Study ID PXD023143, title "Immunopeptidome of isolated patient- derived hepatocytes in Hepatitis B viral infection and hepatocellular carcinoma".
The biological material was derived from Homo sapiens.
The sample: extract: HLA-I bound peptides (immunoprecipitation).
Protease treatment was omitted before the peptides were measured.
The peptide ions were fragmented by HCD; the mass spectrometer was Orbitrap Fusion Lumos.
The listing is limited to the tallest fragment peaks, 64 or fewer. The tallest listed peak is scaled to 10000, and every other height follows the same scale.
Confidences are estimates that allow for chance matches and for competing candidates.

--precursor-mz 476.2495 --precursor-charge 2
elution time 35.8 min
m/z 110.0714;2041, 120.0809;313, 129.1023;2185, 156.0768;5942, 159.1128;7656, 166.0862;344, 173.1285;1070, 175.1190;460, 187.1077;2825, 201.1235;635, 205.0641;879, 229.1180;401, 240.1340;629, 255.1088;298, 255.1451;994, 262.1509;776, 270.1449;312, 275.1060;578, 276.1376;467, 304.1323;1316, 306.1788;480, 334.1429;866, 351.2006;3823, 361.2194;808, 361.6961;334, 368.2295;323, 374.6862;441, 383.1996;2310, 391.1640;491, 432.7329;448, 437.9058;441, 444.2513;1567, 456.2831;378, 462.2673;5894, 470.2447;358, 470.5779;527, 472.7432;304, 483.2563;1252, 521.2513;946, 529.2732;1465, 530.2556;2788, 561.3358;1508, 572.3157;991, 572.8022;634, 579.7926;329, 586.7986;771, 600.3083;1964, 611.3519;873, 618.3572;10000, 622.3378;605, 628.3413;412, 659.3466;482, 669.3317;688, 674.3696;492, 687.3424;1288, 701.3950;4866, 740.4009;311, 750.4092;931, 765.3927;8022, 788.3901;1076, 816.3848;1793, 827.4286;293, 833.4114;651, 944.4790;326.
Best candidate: SVM(+15.99)GVTVSR, 0.99
Mods: oxidation on M3
Calculated mass: 950.4855 Da
Precursor mass error: -1.1 ppm
Protein: Disco-interacting protein 2 homolog B (DIP2B, Q9P265)
Organism: Homo sapiens
Neutral mass: 950.484 Da
Residues whose order the peaks leave open: none
Identified fragments: y6 (618.3572) | y7 (765.3927) | a2 (159.1128) | y4 (462.2673) | y7-CH4SO (701.3950) | y7-CH4SO^2 (351.2006) | b2 (187.1077) | y7^2 (383.1996) | p-CH4SO^2 (444.2513) | y5 (561.3358) | int. VM(+15.99)G (304.1323) | int. VT-CO (173.1285) | int. M(+15.99)G (205.0641) | b3 (334.1429) | y3 (361.2194) | y2 (262.1509) | int. VT (201.1235) | b4 (391.1640) | y1 (175.1190) | y8^2 (432.7329) | y7-NH3^2 (374.6862) | b3-CH4SO (270.1449)